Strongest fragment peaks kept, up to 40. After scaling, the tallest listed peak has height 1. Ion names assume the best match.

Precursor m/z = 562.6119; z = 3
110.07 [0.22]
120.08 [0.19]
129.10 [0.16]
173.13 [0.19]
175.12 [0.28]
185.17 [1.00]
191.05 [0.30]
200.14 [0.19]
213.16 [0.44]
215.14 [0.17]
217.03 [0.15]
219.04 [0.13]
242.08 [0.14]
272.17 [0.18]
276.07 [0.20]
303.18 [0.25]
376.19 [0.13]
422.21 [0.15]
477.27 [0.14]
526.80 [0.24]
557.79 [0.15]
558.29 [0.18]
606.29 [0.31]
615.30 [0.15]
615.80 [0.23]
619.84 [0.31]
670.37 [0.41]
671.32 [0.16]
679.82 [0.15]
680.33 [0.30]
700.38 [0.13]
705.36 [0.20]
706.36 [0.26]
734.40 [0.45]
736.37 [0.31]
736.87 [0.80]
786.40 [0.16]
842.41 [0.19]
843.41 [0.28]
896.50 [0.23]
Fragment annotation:
ion	m/z
imm(H)	110.07
y1	175.12
a2	191.05
b2	219.04
b3	276.07
y8++	477.27
y9++	526.80
y10++	619.84
y11++	670.37
y13++	734.40
precursor++	843.41
Peptide: DCGATWVVLGHSERR - 0.99
Mods: none
Mass error: +2.1 ppm
Share of listed intensity explained: 29%
Backbone bonds with an ion: 7 of 14
Protein match: Triosephosphate isomerase (TPI1, P60174)
Position in protein: 86-100

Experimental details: The sample was taken from Homo sapiens. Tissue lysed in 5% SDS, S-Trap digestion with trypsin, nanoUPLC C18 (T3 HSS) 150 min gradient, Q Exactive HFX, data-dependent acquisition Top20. The digestion used trypsin. Dissociation method: HCD.